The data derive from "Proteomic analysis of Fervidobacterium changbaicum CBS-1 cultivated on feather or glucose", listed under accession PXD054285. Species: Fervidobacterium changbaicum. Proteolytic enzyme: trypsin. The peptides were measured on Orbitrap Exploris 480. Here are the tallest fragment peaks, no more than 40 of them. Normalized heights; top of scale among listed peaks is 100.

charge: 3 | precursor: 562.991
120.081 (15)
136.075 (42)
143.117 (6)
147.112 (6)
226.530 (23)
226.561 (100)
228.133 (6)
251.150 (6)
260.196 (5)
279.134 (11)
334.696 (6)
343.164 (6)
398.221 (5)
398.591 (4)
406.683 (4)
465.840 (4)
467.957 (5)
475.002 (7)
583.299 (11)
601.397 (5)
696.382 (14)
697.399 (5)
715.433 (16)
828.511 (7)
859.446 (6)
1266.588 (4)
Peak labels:
147.11	y1
260.20	y2
601.40	y5
715.43	y6
828.51	y7
251.15	b2
398.22	b3
583.30	b5
696.38	b6
859.45	b7
228.13	int(LN)
343.16	int(NLD)
120.08	Imm-F
136.08	Imm-Y
Peptide matches:
1. LHFQGIYLNLDLLK - 0.99
Modified residues: none
Formula: C81H127N19O20
Theoretical neutral mass: 1685.9505 Da
Cleavages seen: 9 of 13
From protein: ABC transporter substrate-binding protein (CBS1_00510, A0ABX5QPI8)